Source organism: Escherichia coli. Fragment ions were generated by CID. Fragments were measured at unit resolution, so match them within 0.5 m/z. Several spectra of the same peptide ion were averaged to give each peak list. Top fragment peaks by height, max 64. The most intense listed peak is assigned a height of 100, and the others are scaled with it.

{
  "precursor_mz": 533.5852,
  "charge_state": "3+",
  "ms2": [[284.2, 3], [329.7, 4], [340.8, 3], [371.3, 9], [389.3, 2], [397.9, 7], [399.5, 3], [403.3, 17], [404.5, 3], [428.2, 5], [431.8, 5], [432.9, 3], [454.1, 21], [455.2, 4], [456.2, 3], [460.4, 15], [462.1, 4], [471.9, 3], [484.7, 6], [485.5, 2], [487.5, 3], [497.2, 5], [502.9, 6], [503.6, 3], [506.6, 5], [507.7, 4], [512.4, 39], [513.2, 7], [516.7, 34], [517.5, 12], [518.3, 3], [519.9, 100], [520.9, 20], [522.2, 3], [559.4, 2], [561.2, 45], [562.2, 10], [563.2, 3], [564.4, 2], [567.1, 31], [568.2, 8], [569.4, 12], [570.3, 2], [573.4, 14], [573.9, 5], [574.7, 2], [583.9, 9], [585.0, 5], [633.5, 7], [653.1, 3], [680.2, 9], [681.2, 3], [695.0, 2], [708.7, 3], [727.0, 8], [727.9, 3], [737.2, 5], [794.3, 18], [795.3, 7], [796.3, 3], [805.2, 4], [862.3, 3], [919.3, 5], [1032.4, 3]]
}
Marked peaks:
454.1: y3 +C[+57.0215]M[+15.9949]K
567.1: y4 +L
680.2: y5 +L
737.2: y6 +G
794.3: y7 +G
519.9: y9++ +PM[+15.9949]
569.4: y10++ +V
462.1: b4
561.2: b5 +V
805.2: b7 +PM[+15.9949]
403.3: b7++
862.3: b8 +G
431.8: b8++
919.3: b9 +G
460.4: b9++
1032.4: b10 +L
516.7: b10++
573.4: b11++ +L
455.2: y3 13C
562.2: b5 13C
568.2: y4 13C
681.2: y5 13C
795.3: y7 13C
Interpretation: KDAM[+15.9949]VPM[+15.9949]GGLLC[+57.0215]M[+15.9949]K - 99%
PTMs: oxidation on M4, oxidation on M7, carbamidomethylation on C12 and oxidation on M13 | Chemical formula: C65H115N17O21S4 | Theoretical neutral mass: 1597.7336 Da | From protein: Tryptophanase (tnaA, P0A853) | Position in protein: 270-283 | Protein's organism: Escherichia coli | Order taken from the database: K1-M4, P6-M7, C12-K14